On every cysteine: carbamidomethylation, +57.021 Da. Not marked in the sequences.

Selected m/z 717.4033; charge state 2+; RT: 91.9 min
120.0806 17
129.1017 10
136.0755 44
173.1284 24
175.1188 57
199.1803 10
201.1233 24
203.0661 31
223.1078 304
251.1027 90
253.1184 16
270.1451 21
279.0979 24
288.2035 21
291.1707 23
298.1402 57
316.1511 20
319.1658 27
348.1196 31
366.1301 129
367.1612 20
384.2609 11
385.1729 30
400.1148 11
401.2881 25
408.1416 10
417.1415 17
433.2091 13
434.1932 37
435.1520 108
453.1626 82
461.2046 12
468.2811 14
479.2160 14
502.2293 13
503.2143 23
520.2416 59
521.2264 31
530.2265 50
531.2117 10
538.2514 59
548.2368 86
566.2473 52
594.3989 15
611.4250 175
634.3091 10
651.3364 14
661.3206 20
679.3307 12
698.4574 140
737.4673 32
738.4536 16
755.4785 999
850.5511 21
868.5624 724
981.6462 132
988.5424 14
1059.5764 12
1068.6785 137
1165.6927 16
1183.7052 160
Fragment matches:
mz,ion
136.0755,Y immonium
173.1284,SL-CO internal
175.1188,y(1)
201.1233,SL internal
203.0661,DS internal
223.1078,a(2)
251.1027,b(2)
279.0979,YD internal
288.2035,y(2)
298.1402,DSL-H2O internal
316.1511,DSL internal
348.1196,b(3)-H2O
366.1301,b(3)
384.2609,y(3)-NH3
401.2881,y(3)
435.1520,b(4)-H2O
453.1626,b(4)
479.2160,YDSL internal
538.2514,a(5)
548.2368,b(5)-H2O
566.2473,b(5)
594.3989,y(5)-NH3
611.4250,y(5)
651.3364,a(6)
661.3206,b(6)-H2O
679.3307,b(6)
698.4574,y(6)
737.4673,y(7)-H2O
738.4536,y(7)-NH3
755.4785,y(7)
850.5511,y(8)-H2O
868.5624,y(8)
981.6462,y(9)
1068.6785,y(10)
1165.6927,y(11)-H2O
1183.7052,y(11)
Putative peptide: SYDSLLGSPILLR
Match probability: 0.99
Mods: none
Chemical formula: C65H108N16O20
Theoretical neutral mass: 1432.7926 Da
Precursor mass error: -0.4 ppm
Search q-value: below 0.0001
Organism: Pisum sativum
Order not shown by the fragments: S1-Y2, P9-I10

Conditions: The sample derives from Lathyrus oleraceus. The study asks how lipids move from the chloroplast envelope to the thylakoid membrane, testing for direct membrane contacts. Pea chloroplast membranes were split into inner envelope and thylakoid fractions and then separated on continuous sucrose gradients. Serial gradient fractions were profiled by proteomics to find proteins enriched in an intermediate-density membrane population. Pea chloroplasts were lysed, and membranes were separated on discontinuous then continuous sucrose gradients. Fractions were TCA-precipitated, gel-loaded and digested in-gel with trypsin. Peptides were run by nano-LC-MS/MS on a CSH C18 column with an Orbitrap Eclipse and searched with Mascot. Sample conditions: material: chloroplast membrane fraction; extract: sucrose gradient membrane fraction, in-gel tryptic digest. Digestion was done with trypsin. MS/MS acquired on Orbitrap Eclipse.